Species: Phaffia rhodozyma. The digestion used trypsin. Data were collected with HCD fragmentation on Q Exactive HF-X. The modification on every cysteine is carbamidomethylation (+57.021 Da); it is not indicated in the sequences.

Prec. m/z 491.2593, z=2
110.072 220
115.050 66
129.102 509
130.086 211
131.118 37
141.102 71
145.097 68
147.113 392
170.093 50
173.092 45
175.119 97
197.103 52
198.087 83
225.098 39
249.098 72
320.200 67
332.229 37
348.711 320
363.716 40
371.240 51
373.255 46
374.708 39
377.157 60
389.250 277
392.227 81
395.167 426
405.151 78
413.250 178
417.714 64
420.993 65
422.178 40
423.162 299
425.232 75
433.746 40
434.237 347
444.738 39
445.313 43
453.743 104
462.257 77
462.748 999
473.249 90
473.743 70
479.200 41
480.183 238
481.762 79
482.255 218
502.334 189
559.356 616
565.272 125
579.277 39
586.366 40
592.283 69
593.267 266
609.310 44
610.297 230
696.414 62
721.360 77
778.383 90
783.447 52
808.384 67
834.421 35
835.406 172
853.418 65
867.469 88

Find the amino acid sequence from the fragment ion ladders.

From precursor m/z 491.2593 and charge 2+, the neutral mass comes to 980.504 Da.

y series from the C-terminal end, starting value H2O + H+ (19.018):
y1 147.113: +128.095 = K
y(n) 389.250: +242.137 = maybe E + L/I, or K + N; order not shown
y(n) 502.334: +113.084 = L/I
y(n) 559.356: +57.022 = G
y(n) 696.414: +137.058 = H
y(n) 783.447: +87.033 = S
From the last y ion to the intact peptide (MH+): 198.06 = a gap, not read here

Starting from a proton (1.007), the b series reads from the N-terminus:
b(n) 423.162: +422.155 = a gap, not read here
b(n) 480.183: +57.021 = G
b(n) 593.267: +113.084 = L/I
b(n) 835.406: +242.139 = maybe E + L/I, or K + N; order not shown
The whole peptide (MH+ - H2O) lies 128.09 above the last b ion, matching K

Combined: {198.06}SHGL{242.139}K. These steps give only the mass of each gap. Read L as L or I.

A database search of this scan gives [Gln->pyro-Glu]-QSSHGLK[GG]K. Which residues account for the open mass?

The gap of 198.06 is [Gln->pyro-Glu]-QS, calculated 198.064.
The gap of 242.139 is K[GG], calculated 242.138.
The whole peptide comes to 980.504 Da, against 980.504 measured.

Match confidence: high, 99%
Fragment assignments:
110.072: imm. H
129.102: y1-H2O
130.086: y1-NH3
147.113: y1
197.103: internal-SH-CO
225.098: internal-SH
348.711: y5++
371.240: y2-H2O
389.250: y2
392.227: y6++
395.167: a4
405.151: b4-H2O
413.250: internal-GLK[GG]
423.162: b4
480.183: b5
482.255: parent-H2O++
502.334: y3
559.356: y4
565.272: a6
593.267: b6
696.414: y5
783.447: y6
835.406: b7